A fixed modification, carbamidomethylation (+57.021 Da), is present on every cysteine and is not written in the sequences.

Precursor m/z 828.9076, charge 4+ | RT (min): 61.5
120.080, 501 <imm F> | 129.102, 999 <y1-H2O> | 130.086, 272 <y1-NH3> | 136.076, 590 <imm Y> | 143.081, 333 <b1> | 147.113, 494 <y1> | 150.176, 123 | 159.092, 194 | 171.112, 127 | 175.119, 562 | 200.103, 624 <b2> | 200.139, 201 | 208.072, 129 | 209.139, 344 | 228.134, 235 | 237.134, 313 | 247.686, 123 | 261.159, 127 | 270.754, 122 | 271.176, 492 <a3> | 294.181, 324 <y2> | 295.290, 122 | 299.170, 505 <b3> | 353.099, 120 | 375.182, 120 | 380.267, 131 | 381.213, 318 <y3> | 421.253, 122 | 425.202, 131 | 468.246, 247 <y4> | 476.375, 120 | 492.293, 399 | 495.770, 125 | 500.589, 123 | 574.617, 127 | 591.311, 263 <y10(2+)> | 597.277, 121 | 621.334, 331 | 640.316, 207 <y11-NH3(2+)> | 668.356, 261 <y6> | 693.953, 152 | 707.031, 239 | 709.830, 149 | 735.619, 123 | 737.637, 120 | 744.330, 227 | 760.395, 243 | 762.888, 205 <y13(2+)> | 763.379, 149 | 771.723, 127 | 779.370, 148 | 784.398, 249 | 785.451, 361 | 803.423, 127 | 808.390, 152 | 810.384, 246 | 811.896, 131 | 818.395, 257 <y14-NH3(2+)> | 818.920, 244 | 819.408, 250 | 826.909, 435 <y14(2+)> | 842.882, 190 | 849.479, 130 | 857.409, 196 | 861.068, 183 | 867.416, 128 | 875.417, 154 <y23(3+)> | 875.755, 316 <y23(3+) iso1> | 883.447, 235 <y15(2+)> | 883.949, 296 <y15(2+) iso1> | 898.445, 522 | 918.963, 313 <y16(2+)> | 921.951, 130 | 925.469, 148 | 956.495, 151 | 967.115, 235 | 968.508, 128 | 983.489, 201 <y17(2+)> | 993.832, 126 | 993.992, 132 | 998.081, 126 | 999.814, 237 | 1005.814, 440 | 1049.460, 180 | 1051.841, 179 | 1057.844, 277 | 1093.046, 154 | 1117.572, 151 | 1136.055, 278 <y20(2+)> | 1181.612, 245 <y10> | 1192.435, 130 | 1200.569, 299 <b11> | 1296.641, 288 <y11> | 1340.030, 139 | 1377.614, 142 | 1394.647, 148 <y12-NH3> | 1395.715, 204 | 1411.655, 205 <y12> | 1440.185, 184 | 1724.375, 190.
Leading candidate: (carb)-VGVVQYSHEGTFEAIQLDDERIDSLSSFK
Confidence: 99%
Alternatives: nothing close
Formula: C145H222N38O51
Theoretical neutral mass: 3311.5946 Da
Error: +2.0 ppm
Intensity explained: 44%
Residues the ladder does not order: V4-Y6, S7-E9, G10-T11, E20-D23, S24-L25

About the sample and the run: The sample was taken from Homo sapiens. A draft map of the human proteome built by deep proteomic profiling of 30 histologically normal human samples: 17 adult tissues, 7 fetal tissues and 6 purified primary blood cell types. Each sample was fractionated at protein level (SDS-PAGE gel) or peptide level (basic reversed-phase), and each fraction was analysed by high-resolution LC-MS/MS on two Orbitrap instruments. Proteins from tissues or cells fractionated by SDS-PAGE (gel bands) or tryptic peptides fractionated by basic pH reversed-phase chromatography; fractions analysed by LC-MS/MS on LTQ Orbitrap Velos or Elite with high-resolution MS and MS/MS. Sample details: clinical group: histologically normal; time: fetal; material: testis; extract: basic reversed-phase peptide fractionation; method: basic reversed-phase fractionation, LTQ Orbitrap Elite; fraction: 07. The peptides come from proteins digested with trypsin. Tandem mass spectra were obtained by HCD.